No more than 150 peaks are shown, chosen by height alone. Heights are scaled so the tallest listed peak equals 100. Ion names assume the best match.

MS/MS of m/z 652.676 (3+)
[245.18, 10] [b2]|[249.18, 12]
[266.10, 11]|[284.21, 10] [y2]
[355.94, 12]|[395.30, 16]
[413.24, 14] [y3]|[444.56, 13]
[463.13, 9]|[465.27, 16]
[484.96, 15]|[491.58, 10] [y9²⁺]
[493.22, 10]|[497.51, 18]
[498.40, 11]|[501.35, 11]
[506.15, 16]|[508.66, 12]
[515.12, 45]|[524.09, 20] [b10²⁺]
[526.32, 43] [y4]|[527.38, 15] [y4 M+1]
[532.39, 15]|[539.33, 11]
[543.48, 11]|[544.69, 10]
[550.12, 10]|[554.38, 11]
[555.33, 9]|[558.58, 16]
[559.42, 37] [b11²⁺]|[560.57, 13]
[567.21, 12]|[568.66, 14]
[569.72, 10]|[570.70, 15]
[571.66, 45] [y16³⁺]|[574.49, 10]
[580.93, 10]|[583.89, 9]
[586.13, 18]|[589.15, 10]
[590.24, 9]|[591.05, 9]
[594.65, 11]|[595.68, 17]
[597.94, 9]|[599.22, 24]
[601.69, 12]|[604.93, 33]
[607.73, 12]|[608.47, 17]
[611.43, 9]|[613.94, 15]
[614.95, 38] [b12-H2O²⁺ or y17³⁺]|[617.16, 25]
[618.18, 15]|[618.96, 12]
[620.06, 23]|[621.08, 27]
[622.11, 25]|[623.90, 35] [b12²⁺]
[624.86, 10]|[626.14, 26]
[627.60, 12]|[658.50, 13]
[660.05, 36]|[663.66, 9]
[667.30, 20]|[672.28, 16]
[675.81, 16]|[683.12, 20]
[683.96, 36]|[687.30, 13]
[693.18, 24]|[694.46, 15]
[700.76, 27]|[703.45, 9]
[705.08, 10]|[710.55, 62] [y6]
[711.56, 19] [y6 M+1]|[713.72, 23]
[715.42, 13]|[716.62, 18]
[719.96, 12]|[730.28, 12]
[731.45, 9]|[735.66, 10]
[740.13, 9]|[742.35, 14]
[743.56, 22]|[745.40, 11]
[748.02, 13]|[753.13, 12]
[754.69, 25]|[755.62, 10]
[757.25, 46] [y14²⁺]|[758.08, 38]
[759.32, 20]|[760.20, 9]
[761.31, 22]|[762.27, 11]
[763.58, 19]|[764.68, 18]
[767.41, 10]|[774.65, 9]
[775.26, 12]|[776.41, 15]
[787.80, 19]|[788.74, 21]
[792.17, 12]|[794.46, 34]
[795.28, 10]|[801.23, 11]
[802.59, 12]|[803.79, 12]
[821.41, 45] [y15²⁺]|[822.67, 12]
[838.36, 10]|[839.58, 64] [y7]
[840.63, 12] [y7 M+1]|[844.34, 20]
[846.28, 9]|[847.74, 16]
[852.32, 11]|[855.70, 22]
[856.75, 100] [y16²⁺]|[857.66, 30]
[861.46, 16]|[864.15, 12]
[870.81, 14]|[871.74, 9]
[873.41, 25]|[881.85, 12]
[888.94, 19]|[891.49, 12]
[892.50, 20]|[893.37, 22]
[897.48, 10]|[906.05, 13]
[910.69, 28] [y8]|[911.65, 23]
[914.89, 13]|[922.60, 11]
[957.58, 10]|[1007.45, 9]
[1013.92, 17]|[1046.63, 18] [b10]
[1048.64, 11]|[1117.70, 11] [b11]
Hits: {"LMAKIDSESAAEAILEHK": "high, 99%"}
Mods: none
Formula: C84H142N22O29S
Calculated mass: 1955.0034 Da
Share of listed intensity explained: 25%
Bond coverage: 10 of 17
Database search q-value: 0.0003
Protein: RimK family protein (C498_18463, A0A384LCE4)
Position in protein: 139-156
Protein's organism: Haloferax volcanii

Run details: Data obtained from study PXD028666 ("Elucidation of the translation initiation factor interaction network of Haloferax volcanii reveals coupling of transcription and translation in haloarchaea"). This one is from Haloferax volcanii. Experimental condition: material: cytoplasmic extract, nickel affinity eluate; extract: His6-tag co-affinity isolation, tryptic digest. Digestion was done with trypsin. Spectra were acquired by CID fragmentation; the instrument was LTQ Orbitrap Velos. Fragment m/z values are accurate only to about 0.5.